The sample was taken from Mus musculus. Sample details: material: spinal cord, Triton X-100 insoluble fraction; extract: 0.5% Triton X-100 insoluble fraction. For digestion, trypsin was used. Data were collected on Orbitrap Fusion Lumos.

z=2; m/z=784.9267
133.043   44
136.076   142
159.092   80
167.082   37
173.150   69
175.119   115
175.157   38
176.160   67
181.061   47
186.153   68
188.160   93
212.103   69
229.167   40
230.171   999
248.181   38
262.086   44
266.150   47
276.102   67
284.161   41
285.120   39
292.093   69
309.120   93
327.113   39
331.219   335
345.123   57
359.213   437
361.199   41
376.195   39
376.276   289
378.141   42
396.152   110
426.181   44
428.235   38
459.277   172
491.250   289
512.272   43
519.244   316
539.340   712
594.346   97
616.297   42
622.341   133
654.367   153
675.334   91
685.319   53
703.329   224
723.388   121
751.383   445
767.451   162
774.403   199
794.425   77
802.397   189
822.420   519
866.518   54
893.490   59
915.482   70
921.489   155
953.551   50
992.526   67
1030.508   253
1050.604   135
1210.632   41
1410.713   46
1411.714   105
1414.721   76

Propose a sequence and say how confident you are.
[TMT6plex]-EC[Carbamidomethyl]PSVLDYK[TMT6plex]
Reliability: very high

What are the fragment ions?
y(1) +K[TMT6plex] 376.276, y(2) +Y 539.340, y(3) +D 654.367, y(4) +L 767.451, y(5) +V 866.518, y(6) +S 953.551, y(7) +P 1050.604, y(8) +C[Carbamidomethyl] 1210.632, b(1) +[TMT6plex]-E 359.213, b(2) +C[Carbamidomethyl] 519.244, b(3) +P 616.297, b(4) +S 703.329, b(5) +V 802.397, b(6) +L 915.482, b(7) +D 1030.508, b(4)-H2O 685.319, a(1) 331.219, a(2) 491.250, a(4) 675.334, a(5) 774.403, PSV-H2O internal 266.150, PSV internal 284.161, C[Carbamidomethyl]PS-H2O internal 327.113, C[Carbamidomethyl]PS internal 345.123, PSVLD internal 512.272, immonium C(cam) 133.043, immonium Y 136.076, whole tag 230.171

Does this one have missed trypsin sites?
No.

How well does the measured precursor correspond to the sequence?
With a calculated m/z of 784.9234, the error comes to +4.2 ppm.